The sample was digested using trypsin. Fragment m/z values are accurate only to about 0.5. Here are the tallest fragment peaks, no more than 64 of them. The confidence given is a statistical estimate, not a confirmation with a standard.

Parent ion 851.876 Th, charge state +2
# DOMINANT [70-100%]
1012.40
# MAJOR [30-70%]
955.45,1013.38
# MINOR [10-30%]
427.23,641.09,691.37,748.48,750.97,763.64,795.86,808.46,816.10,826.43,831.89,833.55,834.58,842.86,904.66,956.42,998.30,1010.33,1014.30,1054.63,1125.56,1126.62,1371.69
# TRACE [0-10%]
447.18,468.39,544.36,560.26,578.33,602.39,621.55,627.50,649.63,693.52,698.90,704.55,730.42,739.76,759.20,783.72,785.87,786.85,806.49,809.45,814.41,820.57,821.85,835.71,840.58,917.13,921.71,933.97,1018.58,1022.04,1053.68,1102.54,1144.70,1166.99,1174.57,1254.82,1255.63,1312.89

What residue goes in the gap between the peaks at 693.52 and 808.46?
Between the peaks lies a gap of 114.94, matching aspartate (D), for which the residue mass is 115.03.

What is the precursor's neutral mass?
1701.737 Da, from (m/z − 1.00728) × 2.

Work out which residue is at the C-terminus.
Lysine (K).

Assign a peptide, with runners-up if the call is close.
AMMDEIGFDDFVNAK 0.99

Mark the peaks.
560.26 b5-H2O | 691.37 b6 | 693.52 y6 | 730.42 b7-H2O | 748.48 b7 | 750.97 y13++ | 808.46 y7 | 809.45 y7 M+1 | 842.86 precursor-H2O++ | 955.45 y8 | 956.42 y8 M+1 | 1010.33 b9 | 1012.40 y9 | 1013.38 y9 M+1 | 1125.56 y10 or b10 | 1254.82 y11 | 1255.63 y11 M+1 | 1371.69 b12

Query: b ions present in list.
b6, b7, b9 and b12.

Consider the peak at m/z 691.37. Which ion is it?
Peak at m/z 691.37, assigned b6: the first 6 residues (AMMDEI), charge 1+.

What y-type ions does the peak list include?
y6, y7, y8, y9, y11 and y13.